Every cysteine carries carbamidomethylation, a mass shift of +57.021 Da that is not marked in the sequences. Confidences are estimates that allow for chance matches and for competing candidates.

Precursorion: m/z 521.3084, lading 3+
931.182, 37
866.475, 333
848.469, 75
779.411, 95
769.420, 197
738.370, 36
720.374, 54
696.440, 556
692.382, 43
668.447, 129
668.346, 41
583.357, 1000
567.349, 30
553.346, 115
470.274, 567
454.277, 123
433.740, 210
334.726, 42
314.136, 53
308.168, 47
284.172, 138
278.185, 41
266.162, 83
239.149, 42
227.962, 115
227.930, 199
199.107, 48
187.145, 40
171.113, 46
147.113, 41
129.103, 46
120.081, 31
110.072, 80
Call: VRVDLLPTDVGLHK 99%
Modified residues: none
Elemental formula: C70H120N20O20
Bond coverage: 8 of 13
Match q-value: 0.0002
Measured neutral mass: 1560.903 Da
Residues whose order the peaks leave open: V1-D4, T8-D9, G11-L12
Identified fragments:
931.182, 37 n/a
866.475, 333 y8
848.469, 75 y8-18
779.411, 95 n/a
769.420, 197 y7
738.370, 36 n/a
720.374, 54 n/a
696.440, 556 b6
692.382, 43 n/a
668.447, 129 a6
668.346, 41 n/a
583.357, 1000 b5
567.349, 30 n/a
553.346, 115 y5
470.274, 567 b4
454.277, 123 y4
433.740, 210 y8^2+
334.726, 42 n/a
314.136, 53 int PTD
308.168, 47 n/a
284.172, 138 y2
278.185, 41 n/a
266.162, 83 y2-18
239.149, 42 b2-17
227.962, 115 n/a
227.930, 199 n/a
199.107, 48 int PT
187.145, 40 n/a
171.113, 46 int GL
147.113, 41 y1
129.103, 46 y1-18
120.081, 31 n/a
110.072, 80 immonium H

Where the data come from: Species listed for the study: Mus musculus and Heterocephalus glaber. Recorded for this sample: extract: in-gel tryptic digest. Digestion: trypsin. Acquisition: HCD on Orbitrap Exploris 480.